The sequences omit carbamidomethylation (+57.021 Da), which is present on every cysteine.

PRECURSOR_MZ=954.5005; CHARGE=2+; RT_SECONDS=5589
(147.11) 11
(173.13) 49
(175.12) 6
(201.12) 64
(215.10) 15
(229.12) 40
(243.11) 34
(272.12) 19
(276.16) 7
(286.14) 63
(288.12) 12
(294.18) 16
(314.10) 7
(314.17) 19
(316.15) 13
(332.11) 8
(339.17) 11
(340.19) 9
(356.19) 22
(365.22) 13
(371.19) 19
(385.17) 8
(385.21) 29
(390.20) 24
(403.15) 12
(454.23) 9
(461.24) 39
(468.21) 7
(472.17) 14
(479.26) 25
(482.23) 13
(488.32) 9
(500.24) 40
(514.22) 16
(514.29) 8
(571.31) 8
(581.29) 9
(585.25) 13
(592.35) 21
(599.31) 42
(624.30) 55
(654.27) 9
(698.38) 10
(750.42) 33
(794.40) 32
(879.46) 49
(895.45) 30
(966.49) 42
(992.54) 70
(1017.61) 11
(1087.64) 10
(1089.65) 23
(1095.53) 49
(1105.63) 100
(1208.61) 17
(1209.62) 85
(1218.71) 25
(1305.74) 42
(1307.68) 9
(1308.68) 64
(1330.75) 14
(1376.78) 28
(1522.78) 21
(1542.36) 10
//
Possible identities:
- TVDSEASILIESALNAFK [99%]
Calculated monoisotopic mass: 1906.9888 Da
Mass error: -1.2 ppm
Bonds covered: 14 of 17
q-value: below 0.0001
From protein: Uncharacterized protein (FUT82_12870, A0A0B7GZW9)
Protein positions: 488-505
Assignments: 147.11 is y1; 294.18 is y2; 365.22 is y3; 479.26 is y4; 592.35 is y5; 750.42 is y7; 879.46 is y8; 992.54 is y9; 1105.63 is y10; 1218.71 is y11; 1305.74 is y12; 1376.78 is y13; 201.12 is b2; 316.15 is b3; 385.17 is b4-H2O; 514.22 is b5-H2O; 585.25 is b6-H2O; 173.13 is a2; 288.12 is internal-SEA; 314.10 is internal-DSE-H2O; 332.11 is internal-DSE; 403.15 is internal-DSEA

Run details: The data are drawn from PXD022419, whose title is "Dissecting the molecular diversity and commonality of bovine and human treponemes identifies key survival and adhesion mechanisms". The sample: organism: Treponema phagedenis; material: cell pellet. Protease: trypsin. Recorded on Q Exactive.